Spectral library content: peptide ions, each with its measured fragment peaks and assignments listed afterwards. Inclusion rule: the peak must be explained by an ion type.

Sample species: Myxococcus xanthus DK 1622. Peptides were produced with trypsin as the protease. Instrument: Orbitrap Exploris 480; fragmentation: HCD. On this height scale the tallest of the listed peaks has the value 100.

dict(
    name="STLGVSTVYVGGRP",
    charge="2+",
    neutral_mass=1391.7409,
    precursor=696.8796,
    moz=np.array([284.161,341.182,359.192,386.215,430.267,440.252,458.260,485.283,648.346,747.414,848.461,935.494,1034.565,1091.584,1204.670]),
    rel_int=np.array([18,8,23,19,12,8,8,11,36,17,25,100,16,42,8]),
    ion=["b3-H2O","b4-H2O","b4","y4","a5","b5-H2O","b5","y5","y6","y7","y8","y9","y10","y11","y12"]
)
Confidence: 99%

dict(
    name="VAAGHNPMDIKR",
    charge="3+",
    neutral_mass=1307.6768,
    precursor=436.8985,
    moz=np.array([252.110,266.125,303.215,309.130,337.163,380.167,380.213,403.876,406.186,416.298,505.766,531.327,534.279,561.275,561.781,569.793,596.799,605.312,662.370,759.420,856.437,873.460]),
    rel_int=np.array([13,21,9,7,11,16,21,20,9,28,27,28,25,14,16,82,12,100,9,99,12,44]),
    ion=["int HN","int AGH","y2","int GHN","int AAGH","int AGHN","y6²⁺","y11³⁺","int GHNP","y3","y8²⁺","y4","y9²⁺","y10-NH3²⁺","y10-NH3²⁺ iso1","y10²⁺","y11-NH3²⁺","y11²⁺","y5","y6","y7-NH3","y7"]
)
Confidence: 99%

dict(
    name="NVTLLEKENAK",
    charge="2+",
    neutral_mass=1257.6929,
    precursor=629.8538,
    moz=np.array([297.156,315.167,328.224,332.193,410.241,416.231,428.251,443.224,457.268,461.236,472.774,514.293,523.299,541.340,572.834,589.332,620.855,621.345,700.363,718.373,813.453,814.438,831.458,927.521,944.542,1027.572,1028.561,1041.558,1045.590,1112.604]),
    rel_int=np.array([26,20,2,8,18,6,6,3,3,10,8,5,56,3,11,18,11,18,5,33,3,3,54,4,38,5,7,3,100,4]),
    ion=["b3-H2O","b3","int TLL","y3","b4-H2O","y7²⁺","b4","y4-H2O","int TLLE","y4","y8²⁺","y9-H2O²⁺","y9²⁺","b5","y10²⁺","y5","precursor-H2O²⁺","precursor-NH3²⁺","y6-H2O","y6","y7-H2O","y7-NH3","y7","b8","y8","y9-H2O","y9-NH3","b9","y9","b10"]
)
Confidence: 99%

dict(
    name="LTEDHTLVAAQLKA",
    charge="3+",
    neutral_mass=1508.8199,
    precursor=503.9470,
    moz=np.array([271.141,331.234,459.295,483.182,530.332,596.268,601.369,639.347,648.350,679.309,689.872,697.311,698.875,700.436,792.392,810.402,813.521,914.567,1179.605]),
    rel_int=np.array([23,28,16,14,30,14,61,32,28,16,28,43,100,44,17,27,19,22,21]),
    ion=["int AAQ","y3","y4","int TEDH","y5","b5","y6","y12-H2O²⁺","y12²⁺","b6-H2O","y13-H2O²⁺","b6","y13²⁺","y7","b7-H2O","b7","y8","y9","b11"]
)
Confidence: 99%

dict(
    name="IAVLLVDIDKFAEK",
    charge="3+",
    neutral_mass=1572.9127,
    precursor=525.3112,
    moz=np.array([284.197,397.284,483.251,494.270,532.788,589.330,622.370,645.870,695.396,730.922,737.389,850.473,965.497,1064.569,1177.656]),
    rel_int=np.array([47,14,16,26,47,51,16,80,59,43,26,24,99,100,48]),
    ion=["b3","b4","y8²⁺","y4","y9²⁺","y10²⁺","y5","y11²⁺","y12²⁺","y13²⁺","y6","y7","y8","y9","y10"]
)
Confidence: 99%